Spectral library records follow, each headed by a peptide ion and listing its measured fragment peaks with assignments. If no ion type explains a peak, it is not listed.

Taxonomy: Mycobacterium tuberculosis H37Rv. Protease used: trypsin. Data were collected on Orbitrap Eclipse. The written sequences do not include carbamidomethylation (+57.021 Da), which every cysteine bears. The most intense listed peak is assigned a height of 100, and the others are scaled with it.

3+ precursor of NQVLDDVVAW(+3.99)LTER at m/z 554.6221
[779.407,100%] "y6"
[708.366,63%] "y5"
[518.292,52%] "y4"
[878.474,47%] "y7"
[784.386,41%] "b7"
[685.317,33%] "b6"
[405.211,29%] "y3"
[243.109,29%] "b2"
[342.178,23%] "b3"
[175.119,17%] "y1"
[262.121,16%] "int AW(+3.99)"
Assignment confidence: fairly high